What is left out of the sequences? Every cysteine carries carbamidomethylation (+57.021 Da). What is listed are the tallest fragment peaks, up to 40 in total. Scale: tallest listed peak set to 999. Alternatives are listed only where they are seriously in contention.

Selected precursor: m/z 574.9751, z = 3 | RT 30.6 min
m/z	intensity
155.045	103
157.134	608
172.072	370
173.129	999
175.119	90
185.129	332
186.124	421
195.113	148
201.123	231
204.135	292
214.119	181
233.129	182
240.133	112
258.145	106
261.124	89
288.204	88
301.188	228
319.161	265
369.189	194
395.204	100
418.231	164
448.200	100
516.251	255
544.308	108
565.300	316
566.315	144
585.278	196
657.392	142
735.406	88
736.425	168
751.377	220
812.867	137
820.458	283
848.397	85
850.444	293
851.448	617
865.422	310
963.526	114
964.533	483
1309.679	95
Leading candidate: TVNVFENVYLDKPGK, probability 99%
Calculated monoisotopic mass: 1721.8988 Da; Error: +2.7 ppm; Bond coverage: 7 of 14; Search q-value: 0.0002
Peak annotations:
173.129 → a(2)
186.124 → y(2)-H2O
201.123 → b(2)
204.135 → y(2)
301.188 → y(3)
544.308 → y(5)
657.392 → y(6)
820.458 → y(7)
1309.679 → y(11)

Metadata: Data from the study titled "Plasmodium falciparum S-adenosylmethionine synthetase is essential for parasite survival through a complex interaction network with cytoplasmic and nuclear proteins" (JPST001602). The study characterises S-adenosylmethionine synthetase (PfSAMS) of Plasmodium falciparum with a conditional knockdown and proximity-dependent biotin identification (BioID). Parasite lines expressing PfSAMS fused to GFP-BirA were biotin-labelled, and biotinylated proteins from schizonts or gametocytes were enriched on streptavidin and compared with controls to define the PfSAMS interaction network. Conditions of this sample: organism: Plasmodium falciparum; strain: NF54; extract: streptavidin pull-down of biotinylated proteins; method: nanoLC-MS/MS Orbitrap Exploris 480 DDA positive mode. Protease for the digest: trypsin. Fragmentation type: HCD.